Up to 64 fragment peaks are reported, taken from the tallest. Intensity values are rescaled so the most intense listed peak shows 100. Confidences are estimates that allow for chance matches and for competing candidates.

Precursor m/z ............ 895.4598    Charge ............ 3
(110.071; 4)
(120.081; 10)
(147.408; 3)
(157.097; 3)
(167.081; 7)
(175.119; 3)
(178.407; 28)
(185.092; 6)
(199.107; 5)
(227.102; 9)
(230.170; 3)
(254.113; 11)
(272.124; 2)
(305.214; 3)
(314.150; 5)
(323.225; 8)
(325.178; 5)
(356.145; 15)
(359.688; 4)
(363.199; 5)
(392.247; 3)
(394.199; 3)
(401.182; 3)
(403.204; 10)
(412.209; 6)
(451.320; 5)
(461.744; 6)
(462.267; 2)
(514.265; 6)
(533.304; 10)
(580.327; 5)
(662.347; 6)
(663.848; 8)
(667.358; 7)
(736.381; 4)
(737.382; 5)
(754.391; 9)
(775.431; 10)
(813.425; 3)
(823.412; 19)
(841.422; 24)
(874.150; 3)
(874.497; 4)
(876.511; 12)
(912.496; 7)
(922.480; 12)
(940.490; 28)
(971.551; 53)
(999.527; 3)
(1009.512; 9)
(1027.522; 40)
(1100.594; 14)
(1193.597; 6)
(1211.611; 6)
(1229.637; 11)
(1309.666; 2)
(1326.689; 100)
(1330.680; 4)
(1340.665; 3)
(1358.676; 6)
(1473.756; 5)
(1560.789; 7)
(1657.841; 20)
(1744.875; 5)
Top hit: [TMTpro]-STSSSSVSPSFPEEPVLEAVSTR
Est. probability: 0.99
Modifications: a TMTpro tag on the N-terminus
Elemental formula: C109[13C]7H187N27[15N]2O43
Precursor mass error: +2.3 ppm
Intensity explained: 83%
Bonds covered: 20 of 22
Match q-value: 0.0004
Observed mass: 2683.358 Da
Assigned peaks: 120.081 is imm. F, 157.097 is internal-SP-CO, 167.081 is internal-SP-H2O, 175.119 is y(1), 185.092 is internal-SP, 199.107 is internal-PE-CO, 227.102 is internal-PE, 254.113 is internal-SPS-H2O, 272.124 is internal-SPS, 305.214 is whole tag, 356.145 is internal-PEE, 363.199 is y(3), 392.247 is b(1), 462.267 is y(4), 533.304 is y(5), 580.327 is b(3), 662.347 is y(6), 663.848 is y(12)++, 667.358 is b(4), 736.381 is b(5)-H2O, 737.382 is y(13)++, 754.391 is b(5), 775.431 is y(7), 813.425 is a(6), 823.412 is b(6)-H2O, 841.422 is b(6), 874.497 is y(8), 912.496 is a(7), 922.480 is y(17)++, 940.490 is b(7), 971.551 is y(9), 999.527 is a(8), 1009.512 is y(19)++, 1027.522 is b(8), 1100.594 is y(10), 1193.597 is b(10)-H2O, 1211.611 is b(10), 1229.637 is y(11), 1309.666 is y(12)-NH3, 1326.689 is y(12), 1330.680 is a(11), 1340.665 is b(11)-H2O, 1358.676 is b(11), 1473.756 is y(13), 1560.789 is y(14), 1657.841 is y(15), 1744.875 is y(16)

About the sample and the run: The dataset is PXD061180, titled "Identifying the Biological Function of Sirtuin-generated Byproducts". Species of origin: Homo sapiens. Sample details: strain: HCT116; material: cell lysate; extract: soluble fraction after 48-58 °C heat gradient; multiplexed treatments: water control, O-acetyl-ADP-ribose, ADP-ribose, nicotinamide, NAD, AMP (1 mM each). Protease: trypsin. Which instrument and fragmentation? Orbitrap Fusion Lumos and HCD.